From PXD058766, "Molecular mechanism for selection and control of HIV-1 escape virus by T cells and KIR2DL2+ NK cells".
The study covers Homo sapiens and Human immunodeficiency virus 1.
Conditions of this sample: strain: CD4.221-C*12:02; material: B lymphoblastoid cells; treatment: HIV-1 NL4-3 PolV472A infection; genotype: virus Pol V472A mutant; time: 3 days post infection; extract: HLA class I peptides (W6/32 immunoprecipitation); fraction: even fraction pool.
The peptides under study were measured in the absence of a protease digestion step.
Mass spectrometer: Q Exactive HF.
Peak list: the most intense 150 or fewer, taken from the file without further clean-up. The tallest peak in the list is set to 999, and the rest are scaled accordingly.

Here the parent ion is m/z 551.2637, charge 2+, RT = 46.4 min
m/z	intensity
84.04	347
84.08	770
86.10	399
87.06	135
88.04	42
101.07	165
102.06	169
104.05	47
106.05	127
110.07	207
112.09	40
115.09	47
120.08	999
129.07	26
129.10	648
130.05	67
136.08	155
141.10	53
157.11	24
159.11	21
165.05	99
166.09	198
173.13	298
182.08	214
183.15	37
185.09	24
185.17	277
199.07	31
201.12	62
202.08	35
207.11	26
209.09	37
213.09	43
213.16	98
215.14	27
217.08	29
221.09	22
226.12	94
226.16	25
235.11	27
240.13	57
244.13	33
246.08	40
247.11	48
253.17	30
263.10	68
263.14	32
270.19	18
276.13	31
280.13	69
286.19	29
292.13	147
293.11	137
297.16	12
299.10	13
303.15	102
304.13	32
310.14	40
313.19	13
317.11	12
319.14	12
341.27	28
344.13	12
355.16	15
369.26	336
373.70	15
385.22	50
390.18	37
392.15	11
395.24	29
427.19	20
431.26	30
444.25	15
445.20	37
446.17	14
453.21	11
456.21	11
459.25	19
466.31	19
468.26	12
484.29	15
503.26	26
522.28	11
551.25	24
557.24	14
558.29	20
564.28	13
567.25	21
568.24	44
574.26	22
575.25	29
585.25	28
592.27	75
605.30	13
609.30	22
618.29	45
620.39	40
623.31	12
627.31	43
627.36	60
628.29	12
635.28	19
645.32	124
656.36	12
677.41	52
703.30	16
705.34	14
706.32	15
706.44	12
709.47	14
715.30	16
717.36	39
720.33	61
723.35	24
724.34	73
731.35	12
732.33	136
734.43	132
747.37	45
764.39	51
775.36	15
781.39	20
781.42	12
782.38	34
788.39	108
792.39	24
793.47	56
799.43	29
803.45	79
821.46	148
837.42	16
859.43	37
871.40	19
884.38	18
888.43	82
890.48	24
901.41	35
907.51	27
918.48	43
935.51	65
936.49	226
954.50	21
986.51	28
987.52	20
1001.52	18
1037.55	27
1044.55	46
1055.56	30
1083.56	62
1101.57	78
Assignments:
ion	m/z
y1 +Y	182.08
y2 +Q	310.14
y7	901.41
b2 +SI	201.12
b4 +KD	444.25
b5 +N	558.29
b6 +S	645.32
b7 +F	792.39
y2-H2O	292.13
y2-NH3	293.11
y7-NH3	884.38
b6-H2O	627.31
b6-NH3	628.29
b7-NH3	775.36
a2	173.13
a7	764.39
int(DNS-H2O)	299.10
int(DNS)	317.11
int(KDNS)	445.20
Imm-Q-NH3	84.04
Imm-K-NH3	84.08
Imm-L/I	86.10
Imm-N	87.06
Imm-D	88.04
Imm-Q	101.07
Imm-F	120.08
Imm-Y	136.08
Suggested sequence: SIKDNSFQY
Conf.: 98%
Formula: C49H72N12O17; Share of listed intensity explained: 40%
Probably mixed in: VLRPPGGGSNF [z=2] - y1 166.09, b2 213.16, y2 280.13, b3 369.26, b4 466.31, b6 620.39, y7 635.28, b7 677.41, y8 732.33, b8 734.43, b9 821.46, y9 888.43, b10 935.51, y10 1001.52